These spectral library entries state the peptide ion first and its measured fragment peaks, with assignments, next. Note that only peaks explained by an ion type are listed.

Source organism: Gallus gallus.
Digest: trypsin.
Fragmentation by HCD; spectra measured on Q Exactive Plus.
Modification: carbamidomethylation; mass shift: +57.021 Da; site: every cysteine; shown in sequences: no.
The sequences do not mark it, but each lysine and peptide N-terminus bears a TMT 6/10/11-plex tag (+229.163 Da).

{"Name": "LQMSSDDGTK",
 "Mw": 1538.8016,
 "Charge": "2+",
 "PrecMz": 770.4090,
 "msms": [[230.170,1000,"tag ion"],[315.258,185,"a(1)"],[343.254,412,"b(1)"],[376.275,246,"y(1)"],[443.315,74,"a(2)"],[471.312,390,"b(2)"],[477.326,32,"y(2)"],[534.345,619,"y(3)"],[574.357,48,"a(3)"],[602.350,164,"b(3)"],[649.372,265,"y(4)"],[689.388,81,"b(4)"],[761.400,132,"precursor-H2O 2+"],[761.904,173,"precursor-H2O 2+ M+1"],[764.403,68,"y(5)"],[851.430,91,"y(6)"],[891.436,199,"b(6)"],[938.460,198,"y(7)"],[988.460,51,"b(7)-H2O"],[1006.469,428,"b(7)"],[1063.482,41,"b(8)"],[1069.502,168,"y(8)"],[1164.533,73,"b(9)"],[1180.523,71,"y(9)-NH3"],[1197.551,136,"y(9)"]]}
Assignment confidence: 99%

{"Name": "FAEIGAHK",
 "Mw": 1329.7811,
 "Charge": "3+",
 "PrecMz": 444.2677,
 "msms": [[102.055,87,"imm(E)"],[110.071,906,"imm(H)"],[120.080,78,"imm(F)"],[181.108,32,"int(AH-CO)"],[209.104,44,"int(AH)"],[230.170,570,"tag ion"],[257.170,920,"y(2) 2+"],[266.124,21,"int(GAH)"],[292.689,93,"y(3) 2+"],[321.199,147,"y(4) 2+"],[349.243,52,"a(1)"],[359.248,26,"y(1)-NH3"],[376.275,1000,"y(1)"],[377.237,174,"b(1)"],[420.280,60,"a(2)"],[438.261,35,"precursor-H2O 3+"],[448.275,327,"b(2)"],[477.782,43,"y(7) 2+"],[513.335,372,"y(2)"],[549.323,183,"a(3)"],[577.318,927,"b(3)"],[584.368,83,"y(3)"],[641.393,232,"y(4)"],[662.410,25,"a(4)"],[690.402,137,"b(4)"],[747.422,499,"b(5)"],[790.464,85,"a(6)"],[818.459,184,"b(6)"]]}
Assignment confidence: 99%

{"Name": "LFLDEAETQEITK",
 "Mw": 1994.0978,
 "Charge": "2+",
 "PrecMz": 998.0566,
 "msms": [[230.169,1000,"tag ion"],[315.258,303,"a(1)"],[343.253,592,"b(1)"],[376.274,451,"y(1)"],[462.328,101,"a(2)"],[477.322,489,"y(2)"],[490.321,501,"b(2)"],[575.412,70,"a(3)"],[590.406,265,"y(3)"],[603.405,254,"b(3)"],[718.431,749,"b(4)"],[819.479,63,"a(5)"],[830.483,52,"y(5)-NH3"],[847.481,373,"b(5)"],[890.517,37,"a(6)"],[918.511,213,"b(6)"],[948.552,266,"y(6)"],[989.047,225,"precursor-H2O 2+"],[1019.551,44,"a(7)"],[1047.555,299,"b(7)"],[1059.580,30,"y(7)-H2O"],[1077.596,158,"y(7)"],[1130.594,45,"b(8)-H2O"],[1258.650,49,"b(9)-H2O"],[1259.669,83,"y(9)-H2O"],[1276.654,122,"b(9)"],[1277.674,314,"y(9)"],[1392.697,223,"y(10)"],[1405.704,204,"b(10)"],[1505.783,109,"y(11)"],[1518.791,114,"b(11)"],[1652.859,191,"y(12)"]]}
Assignment confidence: 99%